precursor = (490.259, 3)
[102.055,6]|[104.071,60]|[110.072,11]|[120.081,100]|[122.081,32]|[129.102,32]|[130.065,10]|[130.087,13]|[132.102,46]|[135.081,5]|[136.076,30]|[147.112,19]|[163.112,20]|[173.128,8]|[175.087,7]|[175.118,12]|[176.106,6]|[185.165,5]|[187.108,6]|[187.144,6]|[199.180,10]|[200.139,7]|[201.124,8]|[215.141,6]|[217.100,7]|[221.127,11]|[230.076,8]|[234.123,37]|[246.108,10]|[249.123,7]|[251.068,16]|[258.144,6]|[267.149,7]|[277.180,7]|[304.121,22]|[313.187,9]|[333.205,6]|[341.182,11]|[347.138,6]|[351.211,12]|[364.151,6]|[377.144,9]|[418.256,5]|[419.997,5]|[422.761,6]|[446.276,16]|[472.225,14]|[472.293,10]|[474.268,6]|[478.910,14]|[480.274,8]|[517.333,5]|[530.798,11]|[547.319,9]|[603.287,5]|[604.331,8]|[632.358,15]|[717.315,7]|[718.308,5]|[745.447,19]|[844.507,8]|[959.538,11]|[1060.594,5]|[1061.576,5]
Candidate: NFFTDVLDKIEK
Conf.: 0.99
Modifications: none; Monoisotopic mass: 1467.7609 Da; Backbone bonds with an ion: 8 of 11; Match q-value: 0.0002; Protein: Receptor expression-enhancing protein (PMEA_00020547, A0AAU9VVF2); Position in protein: 22-33; Measured neutral mass: 1467.755 Da; Order not shown by the fragments: N1-F2, K9-E11
Peaks accounted for: 102.055 E immonium, 120.081 F immonium, 129.102 y1-H2O, 130.087 y1-NH3, 147.112 y1, 234.123 a2, 258.144 y2-H2O, 364.151 FTD internal, 422.761 y7++, 480.274 y8++, 517.333 y4, 530.798 y9++, 604.331 y10++, 632.358 y5, 745.447 y6, 844.507 y7, 959.538 y8, 1060.594 y9

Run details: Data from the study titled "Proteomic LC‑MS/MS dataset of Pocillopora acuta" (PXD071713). Sample from Pocillopora acuta. Experimental condition: material: whole larvae (pool of 10); time: stage 4 settler. Digestion enzyme: trypsin. Fragmentation by HCD; spectra measured on Q Exactive HF.